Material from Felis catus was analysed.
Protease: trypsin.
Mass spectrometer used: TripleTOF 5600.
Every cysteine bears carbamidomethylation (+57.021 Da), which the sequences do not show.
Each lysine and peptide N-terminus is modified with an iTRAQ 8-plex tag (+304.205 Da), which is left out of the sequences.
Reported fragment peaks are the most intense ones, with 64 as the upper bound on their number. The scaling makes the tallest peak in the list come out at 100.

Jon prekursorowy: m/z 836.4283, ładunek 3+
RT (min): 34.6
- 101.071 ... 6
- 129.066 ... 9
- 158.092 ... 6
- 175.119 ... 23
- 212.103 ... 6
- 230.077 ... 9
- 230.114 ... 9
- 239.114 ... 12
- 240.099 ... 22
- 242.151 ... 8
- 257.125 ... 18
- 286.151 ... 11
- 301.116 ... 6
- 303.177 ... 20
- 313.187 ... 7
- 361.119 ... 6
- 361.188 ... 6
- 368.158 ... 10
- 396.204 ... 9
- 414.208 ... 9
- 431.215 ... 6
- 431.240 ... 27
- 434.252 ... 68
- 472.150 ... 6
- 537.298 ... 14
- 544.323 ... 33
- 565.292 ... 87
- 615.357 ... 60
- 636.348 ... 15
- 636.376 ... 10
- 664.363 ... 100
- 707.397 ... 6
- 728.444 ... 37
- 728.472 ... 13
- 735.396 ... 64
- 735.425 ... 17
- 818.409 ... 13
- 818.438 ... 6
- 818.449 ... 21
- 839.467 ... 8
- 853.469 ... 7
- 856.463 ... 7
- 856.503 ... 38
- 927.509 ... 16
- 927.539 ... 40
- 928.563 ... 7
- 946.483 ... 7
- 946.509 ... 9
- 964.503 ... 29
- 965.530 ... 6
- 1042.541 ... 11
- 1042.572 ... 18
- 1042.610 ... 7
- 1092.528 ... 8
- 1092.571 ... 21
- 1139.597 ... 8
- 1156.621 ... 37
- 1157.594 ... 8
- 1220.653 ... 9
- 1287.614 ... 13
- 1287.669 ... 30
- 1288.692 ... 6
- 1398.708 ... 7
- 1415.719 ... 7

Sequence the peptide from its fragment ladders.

Since the precursor at m/z 836.4283 has charge 3+, its neutral mass is 2506.263 Da.

y series, C-terminal residue first, counted from water plus a proton (19.018):
y1 175.119: +156.101 = R
y2 303.177: +128.058 = Q
y3 431.240: +128.063 = Q
y4 544.323: +113.083 = L/I
y5 615.357: +71.034 = A
y6 728.444: +113.087 = L/I
y7 856.503: +128.059 = Q
y8 927.539: +71.036 = A
y9 1042.572: +115.033 = D
y10 1156.621: +114.049 = N
y11 1287.669: +131.048 = M
y12 1415.719: +128.050 = Q
Taking the last y ion from MH+ leaves 1091.55 = a gap (residues unknown)

b series, N-terminal residue first, counted from a proton (1.007):
b1 434.252: +433.245 = E with the terminal +304.21
b2 565.292: +131.040 = M
b3 664.363: +99.071 = V
b4 735.396: +71.033 = A
b6 964.503: +229.107 = a gap (could be Q + T, in either order)
b7 1092.571: +128.068 = Q

Putting the steps together: EMVA[229.107 Da]QQMNDAQLALQQR. This is not a full sequence. L is written for L/I.

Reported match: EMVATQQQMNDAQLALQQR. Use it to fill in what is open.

The gap of 229.107 is TQ, calculated 229.106.
Whole peptide: calculated 2506.257 Da, measured 2506.263.

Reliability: firm, 99%
Assigned peaks: {"imm(Q)": 101.07, "y1-NH3": 158.09, "y1": 175.12, "internal TQ-H2O": 212.10, "internal ND": 230.08, "internal TQ": 230.11, "internal QL": 242.15, "internal QQ": 257.13, "y2-NH3": 286.15, "internal NDA": 301.12, "y2": 303.18, "internal AQL": 313.19, "internal MND": 361.12, "y3-NH3": 414.21, "y3": 431.24, "b1": 434.25, "a2": 537.30, "y4": 544.32, "b2": 565.29, "y5": 615.36, "a3": 636.38, "b3": 664.36, "y6": 728.44, "b4": 735.40, "b5-H2O": 818.44, "y7-NH3": 839.47, "y7": 856.50, "y8": 927.54, "b6-H2O": 946.51, "b6": 964.50, "y9": 1042.57, "b7": 1092.57, "y10-NH3": 1139.60, "y10": 1156.62, "y11": 1287.67, "y12": 1415.72}